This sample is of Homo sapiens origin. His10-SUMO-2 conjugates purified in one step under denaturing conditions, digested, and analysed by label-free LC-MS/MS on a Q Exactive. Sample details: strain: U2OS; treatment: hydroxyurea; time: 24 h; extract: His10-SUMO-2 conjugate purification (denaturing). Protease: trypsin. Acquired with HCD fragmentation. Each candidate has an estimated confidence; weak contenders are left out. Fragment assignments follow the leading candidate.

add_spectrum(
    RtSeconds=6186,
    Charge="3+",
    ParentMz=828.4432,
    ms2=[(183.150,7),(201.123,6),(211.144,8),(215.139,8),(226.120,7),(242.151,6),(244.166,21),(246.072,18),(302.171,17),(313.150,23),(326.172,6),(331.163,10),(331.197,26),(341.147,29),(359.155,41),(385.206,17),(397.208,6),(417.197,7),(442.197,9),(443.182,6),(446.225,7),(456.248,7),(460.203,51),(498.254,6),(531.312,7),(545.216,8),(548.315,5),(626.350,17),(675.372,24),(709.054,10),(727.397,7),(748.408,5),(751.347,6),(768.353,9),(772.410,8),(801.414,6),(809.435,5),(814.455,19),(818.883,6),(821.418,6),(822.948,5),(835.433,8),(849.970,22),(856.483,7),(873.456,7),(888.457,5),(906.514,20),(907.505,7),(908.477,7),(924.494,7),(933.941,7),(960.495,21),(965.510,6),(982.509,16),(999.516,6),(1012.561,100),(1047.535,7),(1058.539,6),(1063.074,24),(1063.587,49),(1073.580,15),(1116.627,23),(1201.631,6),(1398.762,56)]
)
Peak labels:
183.150  int(PL-CO)
201.123  int(SI)
211.144  int(PL)
215.139  int(IT)
226.120  int(QP)
244.166  y2
246.072  b2
302.171  int(SIT)
326.172  int(PDI)
331.163  a3
331.197  y3
341.147  b3-H2O
359.155  b3
385.206  int(SISP)
397.208  int(PDIA)
442.197  b4-H2O
460.203  b4
498.254  int(PDIAT)
531.312  y5
626.350  int(PDIATK)
709.054  y20^3+
814.455  y15^2+
849.970  y16^2+
906.514  y17^2+
1012.561  y19^2+
1063.074  y20^2+
1116.627  y10
1398.762  y13
Match: [+43.0058]-DSITPDIATKPGQPLFLDSISPK (very high, 99%)
Calculated mass: 2482.2955 Da
Error: +4.9 ppm
Intensity explained: 63%
Protein: Zinc finger protein 800 (ZNF800, Q2TB10)
Location: 316-338
Protein's organism: Homo sapiens
Measured neutral mass: 2482.308 Da
Order not fixed by the main ion series: D1-S2, P5-D6, T9-K10, P11-Q13, P14-D18, S19-I20, P22-K23